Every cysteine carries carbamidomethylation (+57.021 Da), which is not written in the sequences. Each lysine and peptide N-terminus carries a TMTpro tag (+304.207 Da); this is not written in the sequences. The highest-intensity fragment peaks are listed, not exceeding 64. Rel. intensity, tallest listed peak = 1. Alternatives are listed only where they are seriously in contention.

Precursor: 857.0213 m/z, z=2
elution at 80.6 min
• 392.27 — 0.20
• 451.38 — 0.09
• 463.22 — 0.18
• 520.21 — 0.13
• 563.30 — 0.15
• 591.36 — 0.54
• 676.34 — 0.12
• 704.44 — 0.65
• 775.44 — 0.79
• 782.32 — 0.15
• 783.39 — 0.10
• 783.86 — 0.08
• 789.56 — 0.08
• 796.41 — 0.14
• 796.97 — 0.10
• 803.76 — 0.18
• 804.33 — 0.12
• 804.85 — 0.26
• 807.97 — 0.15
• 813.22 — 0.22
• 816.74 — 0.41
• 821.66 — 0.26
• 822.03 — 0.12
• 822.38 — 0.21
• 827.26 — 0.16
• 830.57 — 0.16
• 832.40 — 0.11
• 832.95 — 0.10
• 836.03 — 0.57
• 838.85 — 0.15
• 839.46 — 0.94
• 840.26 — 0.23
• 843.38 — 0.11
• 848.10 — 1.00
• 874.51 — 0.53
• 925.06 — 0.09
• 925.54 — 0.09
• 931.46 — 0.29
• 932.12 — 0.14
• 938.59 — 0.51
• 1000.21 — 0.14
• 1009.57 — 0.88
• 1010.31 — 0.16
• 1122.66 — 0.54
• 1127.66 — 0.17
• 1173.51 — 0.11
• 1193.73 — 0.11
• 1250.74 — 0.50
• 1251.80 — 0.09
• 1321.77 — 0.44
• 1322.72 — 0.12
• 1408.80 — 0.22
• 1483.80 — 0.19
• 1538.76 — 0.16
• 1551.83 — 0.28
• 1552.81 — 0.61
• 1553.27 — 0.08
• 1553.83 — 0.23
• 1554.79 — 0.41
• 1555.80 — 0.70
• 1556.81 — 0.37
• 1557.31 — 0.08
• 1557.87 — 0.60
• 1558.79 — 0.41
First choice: SAGAIAVGPVLQGLR
How sure: 99%
Modified residues: only the fixed ones
Molecular formula: C70[13C]7H134N20[15N]2O21
Monoisotopic mass: 1712.0269 Da
Matched intensity: 52%
Bonds covered: 10 of 14
Protein match: Phosphate acetyltransferase (KY5_5551c, A0A291QFT0)
Taxon: Streptomyces formicae
Peak identities:
• 392.27 — 0.20 <b1>
• 451.38 — 0.09 <?>
• 463.22 — 0.18 <b2>
• 520.21 — 0.13 <b3>
• 563.30 — 0.15 <a4>
• 591.36 — 0.54 <b4>
• 676.34 — 0.12 <a5>
• 704.44 — 0.65 <b5>
• 775.44 — 0.79 <b6>
• 782.32 — 0.15 <y7>
• 783.39 — 0.10 <?>
• 783.86 — 0.08 <?>
• 789.56 — 0.08 <?>
• 796.41 — 0.14 <?>
• 796.97 — 0.10 <?>
• 803.76 — 0.18 <?>
• 804.33 — 0.12 <?>
• 804.85 — 0.26 <?>
• 807.97 — 0.15 <?>
• 813.22 — 0.22 <?>
• 816.74 — 0.41 <?>
• 821.66 — 0.26 <?>
• 822.03 — 0.12 <?>
• 822.38 — 0.21 <?>
• 827.26 — 0.16 <?>
• 830.57 — 0.16 <?>
• 832.40 — 0.11 <?>
• 832.95 — 0.10 <?>
• 836.03 — 0.57 <?>
• 838.85 — 0.15 <?>
• 839.46 — 0.94 <y8>
• 840.26 — 0.23 <?>
• 843.38 — 0.11 <?>
• 848.10 — 1.00 <p-H2O 2+>
• 874.51 — 0.53 <b7>
• 925.06 — 0.09 <?>
• 925.54 — 0.09 <?>
• 931.46 — 0.29 <b8>
• 932.12 — 0.14 <?>
• 938.59 — 0.51 <y9>
• 1000.21 — 0.14 <?>
• 1009.57 — 0.88 <y10>
• 1010.31 — 0.16 <?>
• 1122.66 — 0.54 <y11>
• 1127.66 — 0.17 <b10>
• 1173.51 — 0.11 <?>
• 1193.73 — 0.11 <y12>
• 1250.74 — 0.50 <y13>
• 1251.80 — 0.09 <y13 isotope>
• 1321.77 — 0.44 <y14>
• 1322.72 — 0.12 <y14 isotope>
• 1408.80 — 0.22 <b13-NH3>
• 1483.80 — 0.19 <?>
• 1538.76 — 0.16 <b14>
• 1551.83 — 0.28 <?>
• 1552.81 — 0.61 <?>
• 1553.27 — 0.08 <?>
• 1553.83 — 0.23 <?>
• 1554.79 — 0.41 <?>
• 1555.80 — 0.70 <?>
• 1556.81 — 0.37 <?>
• 1557.31 — 0.08 <?>
• 1557.87 — 0.60 <?>
• 1558.79 — 0.41 <?>

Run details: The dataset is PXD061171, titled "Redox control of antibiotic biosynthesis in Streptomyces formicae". The sample originates from Streptomyces formicae. Digested with trypsin. Which instrument and fragmentation? Orbitrap Eclipse and CID. Fragment tolerance: 0.5 m/z.